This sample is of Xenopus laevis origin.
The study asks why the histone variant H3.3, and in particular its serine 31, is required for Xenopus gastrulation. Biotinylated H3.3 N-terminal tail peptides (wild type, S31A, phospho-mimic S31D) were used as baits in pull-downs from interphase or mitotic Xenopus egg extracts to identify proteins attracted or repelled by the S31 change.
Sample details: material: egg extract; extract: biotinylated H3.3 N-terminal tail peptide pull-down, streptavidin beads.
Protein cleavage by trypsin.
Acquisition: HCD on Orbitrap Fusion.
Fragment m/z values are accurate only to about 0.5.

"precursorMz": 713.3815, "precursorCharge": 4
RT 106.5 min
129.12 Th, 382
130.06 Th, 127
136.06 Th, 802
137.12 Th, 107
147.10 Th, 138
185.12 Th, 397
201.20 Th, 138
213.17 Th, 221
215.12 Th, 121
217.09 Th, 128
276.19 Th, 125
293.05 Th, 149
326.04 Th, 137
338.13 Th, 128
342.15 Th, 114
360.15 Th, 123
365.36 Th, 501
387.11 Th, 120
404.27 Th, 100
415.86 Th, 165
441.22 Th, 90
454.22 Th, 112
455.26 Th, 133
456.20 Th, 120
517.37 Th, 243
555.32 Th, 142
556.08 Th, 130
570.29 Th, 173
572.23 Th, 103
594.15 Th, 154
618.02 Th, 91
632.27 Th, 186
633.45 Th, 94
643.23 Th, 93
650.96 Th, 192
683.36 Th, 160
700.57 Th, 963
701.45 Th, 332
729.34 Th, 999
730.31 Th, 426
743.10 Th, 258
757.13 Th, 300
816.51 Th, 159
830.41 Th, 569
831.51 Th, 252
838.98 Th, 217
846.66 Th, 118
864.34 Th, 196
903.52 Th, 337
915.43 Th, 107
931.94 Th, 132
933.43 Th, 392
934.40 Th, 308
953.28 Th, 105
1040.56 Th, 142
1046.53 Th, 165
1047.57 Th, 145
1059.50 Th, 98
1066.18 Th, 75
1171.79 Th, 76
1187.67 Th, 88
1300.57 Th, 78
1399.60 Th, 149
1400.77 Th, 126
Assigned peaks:
  147.10 y1 +K
  276.19 y2 +E
  404.27 y3 +Q
  517.37 y4 +L
  632.27 y5 +D
  729.34 y6 +P
  365.36 y6 2+
  830.41 y7 +T
  933.43 y8 +C
  1046.53 y9 +L
  213.17 b2 +VL
  555.32 b5 +KDV
  683.36 b6 +K
  342.15 b6 2+
  1040.56 b9 +FPL
  1171.79 b10 +M
  700.57 b12 2+ +LD
  757.13 b13 2+ +I
  816.51 b21 3+
  129.12 y1-H2O
  915.43 y8-H2O
  185.12 a2
  415.86 b7 2+ or y7 2+
  136.06 imm Y
  633.45 y5 isotope
  730.31 y6 isotope
  831.51 y7 isotope
Possible sequences:
1) VLKDVKFPLMLDIYELCTPDLQEK (99%)
PTMs: none | Formula: C131H212N28O38S2 | Calculated monoisotopic mass: 2849.4959 Da | Precursor error: +0.4 ppm | Intensity explained: 60% | Bonds covered: 16 of 23 | Source protein: Ubiquitin carboxyl-terminal hydrolase (usp14.S, Q641D7) | Protein positions: 341-364 | Protein's organism: Xenopus laevis | Neutral mass: 2849.497 Da | Order taken from the database: V1-L2, K3-V5, F7-L9, L11-D12, Y14-E15